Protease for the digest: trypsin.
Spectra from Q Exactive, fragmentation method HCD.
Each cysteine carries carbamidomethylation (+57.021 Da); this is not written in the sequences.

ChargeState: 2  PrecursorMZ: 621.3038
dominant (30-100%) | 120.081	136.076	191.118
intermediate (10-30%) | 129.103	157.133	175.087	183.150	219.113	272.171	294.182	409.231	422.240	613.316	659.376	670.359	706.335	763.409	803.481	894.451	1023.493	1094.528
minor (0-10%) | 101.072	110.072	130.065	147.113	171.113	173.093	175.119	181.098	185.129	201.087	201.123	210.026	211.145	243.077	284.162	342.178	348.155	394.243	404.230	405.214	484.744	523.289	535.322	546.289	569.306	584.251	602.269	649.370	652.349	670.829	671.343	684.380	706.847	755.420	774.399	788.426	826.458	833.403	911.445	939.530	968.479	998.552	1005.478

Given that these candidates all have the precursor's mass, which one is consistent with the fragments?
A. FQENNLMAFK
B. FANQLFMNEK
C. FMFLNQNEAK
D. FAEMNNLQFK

Best fit: D

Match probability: 0.99
Peak identities:
immonium Q	101.072
immonium F	120.081
y1-H2O	129.103
y1	147.113
internal AE-CO	173.093
a2	191.118
internal AE	201.087
b2	219.113
y2	294.182
internal NNL	342.178
b3	348.155
y3-H2O	404.230
y3-NH3	405.214
y3	422.240
y4	535.322
y5	649.370
y6	763.409
y7	894.451
y8-H2O	1005.478
y8	1023.493
y9	1094.528